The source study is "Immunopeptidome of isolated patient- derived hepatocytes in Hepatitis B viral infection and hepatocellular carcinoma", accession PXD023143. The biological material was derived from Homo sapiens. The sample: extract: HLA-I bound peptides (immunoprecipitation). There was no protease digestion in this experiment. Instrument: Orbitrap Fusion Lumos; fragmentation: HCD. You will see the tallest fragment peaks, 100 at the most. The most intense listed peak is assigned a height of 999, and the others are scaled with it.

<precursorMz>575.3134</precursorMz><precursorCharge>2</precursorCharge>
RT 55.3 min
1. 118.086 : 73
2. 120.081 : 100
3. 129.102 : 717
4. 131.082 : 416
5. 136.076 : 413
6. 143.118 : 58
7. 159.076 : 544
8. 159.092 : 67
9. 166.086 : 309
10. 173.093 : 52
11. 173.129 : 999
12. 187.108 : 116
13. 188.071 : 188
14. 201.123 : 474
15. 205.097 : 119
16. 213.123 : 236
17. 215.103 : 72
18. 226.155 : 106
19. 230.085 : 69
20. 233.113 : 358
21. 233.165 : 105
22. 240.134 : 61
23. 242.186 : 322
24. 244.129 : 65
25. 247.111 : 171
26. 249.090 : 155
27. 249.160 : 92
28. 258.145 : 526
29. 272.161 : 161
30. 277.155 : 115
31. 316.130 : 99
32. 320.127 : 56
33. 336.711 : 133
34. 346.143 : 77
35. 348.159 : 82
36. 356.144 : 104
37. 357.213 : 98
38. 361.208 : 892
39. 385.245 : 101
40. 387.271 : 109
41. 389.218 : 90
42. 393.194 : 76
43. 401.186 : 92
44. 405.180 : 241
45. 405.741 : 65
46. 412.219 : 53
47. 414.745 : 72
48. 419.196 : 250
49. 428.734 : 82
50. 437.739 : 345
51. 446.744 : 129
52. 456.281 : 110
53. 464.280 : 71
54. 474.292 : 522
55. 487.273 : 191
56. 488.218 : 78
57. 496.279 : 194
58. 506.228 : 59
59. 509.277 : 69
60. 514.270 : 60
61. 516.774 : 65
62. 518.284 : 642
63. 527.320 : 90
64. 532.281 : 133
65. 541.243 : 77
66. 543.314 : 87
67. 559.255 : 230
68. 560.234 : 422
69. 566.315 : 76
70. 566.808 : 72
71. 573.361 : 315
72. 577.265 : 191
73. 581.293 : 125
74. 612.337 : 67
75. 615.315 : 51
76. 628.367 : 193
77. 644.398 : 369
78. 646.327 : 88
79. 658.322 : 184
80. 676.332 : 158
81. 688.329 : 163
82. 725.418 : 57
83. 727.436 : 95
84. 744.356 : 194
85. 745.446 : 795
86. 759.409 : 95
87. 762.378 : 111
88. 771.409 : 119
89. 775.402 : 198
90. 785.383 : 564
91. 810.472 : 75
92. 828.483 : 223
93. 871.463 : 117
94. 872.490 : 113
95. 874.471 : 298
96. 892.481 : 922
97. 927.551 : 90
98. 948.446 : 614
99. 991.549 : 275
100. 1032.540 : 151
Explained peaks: 118.086 y1 | 233.113 y2 | 361.208 y3 | 474.292 y4 | 573.361 y5 | 644.398 y6 | 745.446 y7 | 892.481 y8 | 446.744 y8++ | 991.549 y9 | 496.279 y9++ | 159.076 b2 | 258.145 b3 | 405.180 b4 | 506.228 b5 | 577.265 b6 | 676.332 b7 | 1032.540 b10 | 516.774 b10++ | 215.103 y2-H2O | 456.281 y4-H2O | 727.436 y7-H2O | 828.483 y8-CH4SO | 874.471 y8-H2O | 414.745 y8-CH4SO++ | 437.739 y8-H2O++ | 927.551 y9-CH4SO | 464.280 y9-CH4SO++ | 487.273 y9-H2O++ | 240.134 b3-H2O | 488.218 b5-H2O | 559.255 b6-H2O | 612.337 b7-CH4SO | 658.322 b7-H2O | 725.418 b8-CH4SO | 771.409 b8-H2O | 131.082 a2 | 543.314 precursor-CH4SO++ | 173.093 TA internal | 242.186 LK internal | 244.129 KD internal | 247.111 VM(ox) internal | 249.090 M(ox)T internal | 272.161 TAV internal | 320.127 M(ox)TA internal | 348.159 VM(ox)T internal | 357.213 LKD internal | 385.245 TAVL internal | 419.196 AVM(ox)T internal
Candidate: SAVM(ox)TAVLKDV 0.99
Theoretical neutral mass: 1148.6111 Da
Mass error: +1.0 ppm
Explained intensity: 54%
Cleavages seen: 9 of 10
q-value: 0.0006
Source protein: 3-ketoacyl-CoA thiolase, peroxisomal (ACAA1, P09110)
Protein positions: 66-76
Organism: Homo sapiens
Observed mass: 1148.612 Da
Order not fixed by the main ion series: S1-A2
Probable co-eluting peptide: TVYPKPEEW/2 at m/z 574.79, with 201.123 b2 | 205.097 y1 | 560.234 y4 | 688.329 y5 | 785.383 y6 | 948.446 y7